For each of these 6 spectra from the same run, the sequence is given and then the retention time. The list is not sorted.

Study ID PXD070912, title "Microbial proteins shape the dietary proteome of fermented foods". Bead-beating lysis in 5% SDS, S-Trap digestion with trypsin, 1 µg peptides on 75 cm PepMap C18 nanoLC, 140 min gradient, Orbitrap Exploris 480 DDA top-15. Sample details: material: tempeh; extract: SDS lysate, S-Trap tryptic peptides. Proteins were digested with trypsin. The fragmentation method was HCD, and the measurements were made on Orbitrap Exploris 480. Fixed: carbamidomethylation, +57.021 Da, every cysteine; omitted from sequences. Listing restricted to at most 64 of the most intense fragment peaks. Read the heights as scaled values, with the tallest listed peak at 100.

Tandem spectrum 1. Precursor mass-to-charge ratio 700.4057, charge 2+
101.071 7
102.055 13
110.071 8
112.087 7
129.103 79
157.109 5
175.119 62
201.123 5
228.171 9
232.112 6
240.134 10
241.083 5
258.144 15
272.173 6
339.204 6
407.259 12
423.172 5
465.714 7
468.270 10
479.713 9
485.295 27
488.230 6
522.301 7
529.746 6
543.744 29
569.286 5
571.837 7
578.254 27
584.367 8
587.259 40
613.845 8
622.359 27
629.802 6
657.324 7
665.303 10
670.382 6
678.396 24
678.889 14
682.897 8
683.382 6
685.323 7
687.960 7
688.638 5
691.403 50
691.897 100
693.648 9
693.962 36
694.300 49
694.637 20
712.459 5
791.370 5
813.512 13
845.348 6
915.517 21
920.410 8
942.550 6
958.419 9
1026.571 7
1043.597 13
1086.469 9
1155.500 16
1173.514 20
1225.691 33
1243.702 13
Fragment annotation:
imm. E	102.055
imm. R-NH3	112.087
a2+	129.103
y1-H2O+	157.109
y1+	175.119
internal-VT	201.123
internal-KV	228.171
b3-H2O+	240.134
b3+	258.144
b4-H2O+	339.204
y7++	407.259
y4-NH3+	468.270
y4+	485.295
y9++	522.301
y10++	571.837
y5+	584.367
y11-NH3++	613.845
y11++	622.359
precursor-H2O++	691.403
precursor-NH3++	691.897
y6+	712.459
y7+	813.512
b9+	915.517
y8+	942.550
y9-NH3+	1026.571
y9+	1043.597
b12+	1225.691
Sequence: GVTVTETKVPGRR
Match probability: 99%
tR = 36.4 min

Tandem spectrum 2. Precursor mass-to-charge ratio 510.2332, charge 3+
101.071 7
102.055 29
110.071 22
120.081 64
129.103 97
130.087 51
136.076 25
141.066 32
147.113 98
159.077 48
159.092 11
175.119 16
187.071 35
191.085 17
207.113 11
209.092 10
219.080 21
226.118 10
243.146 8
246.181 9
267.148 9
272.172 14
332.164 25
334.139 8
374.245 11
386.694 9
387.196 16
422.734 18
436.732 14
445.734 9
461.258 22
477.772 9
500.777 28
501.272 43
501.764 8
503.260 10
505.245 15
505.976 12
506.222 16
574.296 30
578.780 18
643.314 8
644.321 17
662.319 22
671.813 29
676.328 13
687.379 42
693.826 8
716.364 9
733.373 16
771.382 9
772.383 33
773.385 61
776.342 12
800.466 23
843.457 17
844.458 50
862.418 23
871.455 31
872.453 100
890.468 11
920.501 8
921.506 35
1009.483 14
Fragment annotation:
imm. E	102.055
imm. F	120.081
y1-H2O+	129.103
y1-NH3+	130.087
y1+	147.113
a2+	159.077
b2+	187.071
y4++	267.148
internal-GEF	334.139
y8++	505.245
y9++	578.780
y5-H2O+	644.321
y11++	671.813
y6+	733.373
y7+	862.418
y8+	1009.483
Sequence: GEGEFFEAEKEEK
Match probability: 99%
tR = 46.0 min

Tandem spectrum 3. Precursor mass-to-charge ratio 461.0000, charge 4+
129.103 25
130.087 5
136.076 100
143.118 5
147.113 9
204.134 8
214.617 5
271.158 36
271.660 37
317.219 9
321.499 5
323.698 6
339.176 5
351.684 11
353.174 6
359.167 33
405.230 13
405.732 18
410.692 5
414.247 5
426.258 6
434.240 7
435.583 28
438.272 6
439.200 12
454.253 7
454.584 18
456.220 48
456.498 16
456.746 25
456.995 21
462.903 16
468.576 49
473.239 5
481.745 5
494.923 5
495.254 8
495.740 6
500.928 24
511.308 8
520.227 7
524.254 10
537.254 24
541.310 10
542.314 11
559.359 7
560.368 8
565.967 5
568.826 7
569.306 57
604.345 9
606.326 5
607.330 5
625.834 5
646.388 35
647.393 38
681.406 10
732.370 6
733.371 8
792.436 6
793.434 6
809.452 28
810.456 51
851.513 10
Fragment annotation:
y1-H2O+	129.103
y1-NH3+	130.087
y1+	147.113
b6++	353.174
b7++	410.692
internal-GISR	414.247
y8++	426.258
y13+++	435.583
y4+	438.272
b8++	439.200
precursor-H2O++++	456.498
precursor-NH3++++	456.746
precursor-NH3++++ 13C	456.995
b13+++	468.576
b9++	495.740
b14+++	500.928
y10++	511.308
b4-NH3+	520.227
b10++	524.254
b4+	537.254
y11++	568.826
y12++	604.345
y6+	681.406
y8+	851.513
Sequence: QDRHPADGIGISRPPPK
Match probability: 99%
Likely co-fragmented peptide: SRDPIYSNKLGK (3+, m/z 459.92): y2+ 204.134, y3+ 317.219, b3+ 359.167, b4+ 456.220, y5+ 559.359, b5+ 569.306, y6+ 646.388, b6+ 732.370, y7+ 809.452
tR = 37.2 min

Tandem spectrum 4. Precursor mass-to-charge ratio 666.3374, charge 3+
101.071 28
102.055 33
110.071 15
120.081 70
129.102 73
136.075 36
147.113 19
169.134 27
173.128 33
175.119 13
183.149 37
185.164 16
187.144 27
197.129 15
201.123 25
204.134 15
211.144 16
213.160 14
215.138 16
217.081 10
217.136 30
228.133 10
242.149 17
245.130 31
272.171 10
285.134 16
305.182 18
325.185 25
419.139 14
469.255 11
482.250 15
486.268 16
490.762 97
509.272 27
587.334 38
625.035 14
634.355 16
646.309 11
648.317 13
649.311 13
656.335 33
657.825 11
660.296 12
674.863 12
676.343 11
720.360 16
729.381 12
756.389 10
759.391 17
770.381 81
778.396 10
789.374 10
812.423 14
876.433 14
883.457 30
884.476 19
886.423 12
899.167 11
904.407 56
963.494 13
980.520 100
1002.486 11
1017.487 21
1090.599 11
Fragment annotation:
imm. Q	101.071
imm. F	120.081
y1-H2O+	129.102
y1+	147.113
internal-LP-CO	183.149
y2+	204.134
internal-LP	211.144
internal-TD	217.081
a2+	217.136
internal-LN	228.133
internal-LQ	242.149
b2+	245.130
y3+	305.182
internal-PLN	325.185
internal-STDD	419.139
b4-NH3+	469.255
y9-NH3++	482.250
b4+	486.268
y9++	490.762
y5+	509.272
y6+	656.335
internal-PLNFGF	676.343
y7+	770.381
b7+	789.374
y8+	883.457
b8+	904.407
y9-NH3+	963.494
y9+	980.520
b9+	1017.487
Sequence: LMLQSTDDLPLNFGFTGK
Match probability: 99%
tR = 106.0 min

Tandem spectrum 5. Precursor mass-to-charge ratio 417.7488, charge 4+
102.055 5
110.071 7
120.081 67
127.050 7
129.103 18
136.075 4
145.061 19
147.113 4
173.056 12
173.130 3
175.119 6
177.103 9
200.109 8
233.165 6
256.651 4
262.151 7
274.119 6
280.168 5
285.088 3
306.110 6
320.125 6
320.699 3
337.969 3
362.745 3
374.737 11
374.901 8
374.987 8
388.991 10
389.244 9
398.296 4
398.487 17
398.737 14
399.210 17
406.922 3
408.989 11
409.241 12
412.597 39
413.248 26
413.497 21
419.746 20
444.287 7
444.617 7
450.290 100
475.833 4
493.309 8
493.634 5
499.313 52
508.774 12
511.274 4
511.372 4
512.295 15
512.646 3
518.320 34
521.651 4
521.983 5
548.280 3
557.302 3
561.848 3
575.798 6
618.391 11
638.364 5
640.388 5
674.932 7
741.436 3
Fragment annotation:
imm. H	110.071
imm. F	120.081
a2+	145.061
b2+	173.056
y1+	175.119
y3++	200.109
y4++	256.651
y2+	262.151
y7+++	280.168
b3+	320.125
y5++	320.699
y11++++	337.969
y12++++	374.737
y9+++	374.901
y12++++ 13C	374.987
y13++++	388.991
y13++++ 13C	389.244
y3+	399.210
y10+++	412.597
precursor-H2O++++	413.248
precursor-NH3++++	413.497
y7++	419.746
y11+++	450.290
y12+++	499.313
internal-IIRK	511.372
y4+	512.295
y13+++	518.320
y9++	561.848
y10++	618.391
y5+	640.388
y11++	674.932
y6+	741.436
Sequence: DGFIIRKPTKIHSR
Match probability: 99%
tR = 39.2 min

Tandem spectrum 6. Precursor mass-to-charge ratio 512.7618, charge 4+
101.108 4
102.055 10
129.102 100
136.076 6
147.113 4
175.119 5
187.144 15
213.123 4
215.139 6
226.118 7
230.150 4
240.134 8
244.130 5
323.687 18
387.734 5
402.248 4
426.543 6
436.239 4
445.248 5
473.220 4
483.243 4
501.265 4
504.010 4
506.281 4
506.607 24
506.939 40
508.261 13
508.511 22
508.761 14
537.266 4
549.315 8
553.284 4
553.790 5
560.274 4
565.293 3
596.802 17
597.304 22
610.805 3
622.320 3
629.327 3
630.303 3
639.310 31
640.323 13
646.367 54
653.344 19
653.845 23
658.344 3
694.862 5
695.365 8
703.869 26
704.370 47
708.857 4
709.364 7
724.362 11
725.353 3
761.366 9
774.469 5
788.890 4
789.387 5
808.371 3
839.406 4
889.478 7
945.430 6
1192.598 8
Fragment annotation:
imm. K	101.108
a1+	102.055
y1-H2O+	129.102
y1+	147.113
a2+	230.150
b2-H2O+	240.134
y11+++	426.543
y4+	436.239
y8++	473.220
y13+++	483.243
precursor-H2O++++	508.261
precursor-NH3++++	508.511
precursor-NH3++++ 13C	508.761
y9++	537.266
y5+	565.293
y10++	610.805
y11-H2O++	630.303
y11++	639.310
y17+++	640.323
b6+	658.344
y13++	724.362
y14++	788.890
y14++ 13C	789.387
y7+	808.371
y15++	839.406
y8+	945.430
Sequence: EKLTEGLGFKHDQESTTK
Match probability: 99%
Likely co-fragmented peptide: KTISSEDKPFNLR (3+, m/z 512.28): y1+ 175.119, y3+ 402.248, y4+ 549.315, y5+ 646.367, b7+ 761.366, y6+ 774.469, y10+ 1192.598
tR = 40.4 min